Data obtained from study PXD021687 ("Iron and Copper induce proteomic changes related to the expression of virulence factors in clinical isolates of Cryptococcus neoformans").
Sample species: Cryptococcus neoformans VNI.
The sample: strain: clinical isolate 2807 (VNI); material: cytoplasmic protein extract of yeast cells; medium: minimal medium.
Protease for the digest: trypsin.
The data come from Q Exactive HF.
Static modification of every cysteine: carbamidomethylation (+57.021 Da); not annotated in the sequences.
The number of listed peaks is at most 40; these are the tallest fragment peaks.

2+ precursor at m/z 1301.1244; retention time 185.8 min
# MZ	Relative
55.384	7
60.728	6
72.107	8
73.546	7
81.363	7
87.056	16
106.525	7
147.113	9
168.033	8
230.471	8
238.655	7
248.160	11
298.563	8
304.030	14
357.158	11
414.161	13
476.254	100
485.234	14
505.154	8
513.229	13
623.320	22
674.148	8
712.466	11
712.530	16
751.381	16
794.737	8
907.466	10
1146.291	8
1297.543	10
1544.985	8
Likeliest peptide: DSNPVCFLENELLYGVQFPMTK
Posterior probability: 90%
Other possibilities: nothing close
Modified residues: only the fixed ones
Calculated mass: 2600.2291 Da
Intensity explained: 59%
Bond coverage: 8 of 21
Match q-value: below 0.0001
Protein: Pyruvate dehydrogenase E1 component subunit beta (CNAG_05059, J9VJC0)
Organism: Cryptococcus neoformans
Order taken from the database: D1-P4, C6-Y14, G15-V16, P19-M20
Ion assignments:
| m/z | ion |
|---|---|
| 87.056 | immonium N |
| 147.113 | y1 |
| 248.160 | y2 |
| 357.158 | internal PVC |
| 414.161 | b4 |
| 476.254 | y4 |
| 485.234 | a5 |
| 513.229 | b5 |
| 623.320 | y5 |
| 751.381 | y6 |
| 907.466 | y8 |